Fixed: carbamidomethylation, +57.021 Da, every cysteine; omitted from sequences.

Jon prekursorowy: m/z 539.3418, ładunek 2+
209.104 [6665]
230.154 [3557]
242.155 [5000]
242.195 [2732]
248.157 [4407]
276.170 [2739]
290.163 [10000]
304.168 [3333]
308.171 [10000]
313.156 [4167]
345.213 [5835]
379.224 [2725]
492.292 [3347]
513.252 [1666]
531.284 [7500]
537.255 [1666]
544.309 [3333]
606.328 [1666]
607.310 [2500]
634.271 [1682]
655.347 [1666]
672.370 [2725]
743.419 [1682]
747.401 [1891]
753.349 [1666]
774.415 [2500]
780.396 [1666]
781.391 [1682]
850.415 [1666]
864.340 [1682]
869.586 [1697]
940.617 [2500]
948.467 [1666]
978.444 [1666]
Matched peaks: y2 +TK at 248.157, y3 +P at 345.213, y8 at 869.586, y9 +A at 940.617, b2 +HA at 209.104, b3 +V at 308.171, b5 +AL at 492.292, b3-H2O at 290.163
First choice: HAVALLKPTK [99%]
Error: -1.5 ppm
Bond coverage: 6 of 9
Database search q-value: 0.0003
From protein: Ubiquinone biosynthesis monooxygenase COQ6, mitochondrial (Coq6, Q8R1S0)
Organism: Mus musculus

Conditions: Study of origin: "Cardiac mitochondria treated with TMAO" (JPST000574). The sample under study is from Mus musculus. Sample conditions: run type: fraction series; material: cardiac mitochondria; extract: SDS-PAGE in-gel tryptic digest. Proteins were proteolysed with trypsin. Instrument of acquisition: TripleTOF 5600.